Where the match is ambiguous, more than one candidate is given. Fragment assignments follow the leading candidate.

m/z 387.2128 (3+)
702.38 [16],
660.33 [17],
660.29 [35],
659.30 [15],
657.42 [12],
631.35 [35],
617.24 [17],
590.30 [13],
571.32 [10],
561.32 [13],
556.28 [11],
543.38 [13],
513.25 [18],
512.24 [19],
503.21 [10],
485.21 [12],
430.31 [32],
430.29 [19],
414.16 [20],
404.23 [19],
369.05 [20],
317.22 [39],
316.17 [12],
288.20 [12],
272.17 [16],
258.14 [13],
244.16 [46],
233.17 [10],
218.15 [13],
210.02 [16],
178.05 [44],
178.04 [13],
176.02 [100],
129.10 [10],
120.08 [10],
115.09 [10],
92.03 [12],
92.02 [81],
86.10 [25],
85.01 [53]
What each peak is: 218.15 y2 +AK | 317.22 y3 +V | 430.31 y4 +I | 543.38 y5 +L | 657.42 y6 +N | 503.21 b6 | 617.24 b7 +N | 129.10 y1-H2O | 414.16 b5-H2O | 485.21 b6-H2O | 86.10 Imm-L/I
Assignment: SGASEANLIVAK (prob. 90%)
Calculated mass: 1158.6245 Da
Error: -6.8 ppm
Matched intensity: 22%
From protein: Proliferation marker protein Ki-67 (MKI67, P46013)
Residues whose order the peaks leave open: S1-A6, A11-K12

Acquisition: Species of origin: Homo sapiens. Sample details: material: induced pluripotent stem cells; strain: 32R1-P32. Enzyme: trypsin. The mass spectrometer was TripleTOF 5600.